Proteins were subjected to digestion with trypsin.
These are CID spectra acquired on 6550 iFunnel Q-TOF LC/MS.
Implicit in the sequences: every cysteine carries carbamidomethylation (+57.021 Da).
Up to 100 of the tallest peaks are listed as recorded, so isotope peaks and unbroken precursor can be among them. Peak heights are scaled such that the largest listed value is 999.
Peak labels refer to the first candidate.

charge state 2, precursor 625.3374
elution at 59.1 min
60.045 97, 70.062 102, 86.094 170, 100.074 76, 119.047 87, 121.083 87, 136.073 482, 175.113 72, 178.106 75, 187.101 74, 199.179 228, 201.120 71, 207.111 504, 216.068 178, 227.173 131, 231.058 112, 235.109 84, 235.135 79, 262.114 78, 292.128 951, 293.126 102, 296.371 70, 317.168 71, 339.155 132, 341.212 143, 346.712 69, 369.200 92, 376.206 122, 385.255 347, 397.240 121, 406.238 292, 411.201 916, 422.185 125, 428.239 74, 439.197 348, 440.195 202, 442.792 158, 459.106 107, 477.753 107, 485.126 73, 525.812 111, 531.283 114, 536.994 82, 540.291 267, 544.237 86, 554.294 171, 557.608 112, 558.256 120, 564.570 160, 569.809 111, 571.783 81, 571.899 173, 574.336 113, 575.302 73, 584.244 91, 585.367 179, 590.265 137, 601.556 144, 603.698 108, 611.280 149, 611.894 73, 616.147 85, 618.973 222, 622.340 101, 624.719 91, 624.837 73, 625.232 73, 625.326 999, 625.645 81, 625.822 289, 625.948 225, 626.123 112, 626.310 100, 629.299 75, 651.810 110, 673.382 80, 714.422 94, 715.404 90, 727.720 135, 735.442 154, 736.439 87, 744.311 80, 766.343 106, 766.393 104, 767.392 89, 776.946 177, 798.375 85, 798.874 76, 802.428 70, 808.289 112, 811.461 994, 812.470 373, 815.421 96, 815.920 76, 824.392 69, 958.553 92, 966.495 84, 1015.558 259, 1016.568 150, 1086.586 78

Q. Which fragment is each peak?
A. y3 +PIR = 385.255, y5 +TV = 585.367, y6 +E = 714.422, y7 +P = 811.461, y7++ = 406.238, y8 +F = 958.553, y9 +G = 1015.558, y10 +A = 1086.586, b2 +YA = 235.109, b3 +G = 292.128, b4 +F = 439.197, b7 +PET = 766.343, y7-H2O++ = 397.240, a2 = 207.111, a4 = 411.201, imm. P = 70.062, imm. L/I = 86.094, imm. Y = 136.073, y7 M+1 = 812.470, y9 M+1 = 1016.568

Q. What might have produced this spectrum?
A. {"YAGFPETVPIR": "good, 90%"}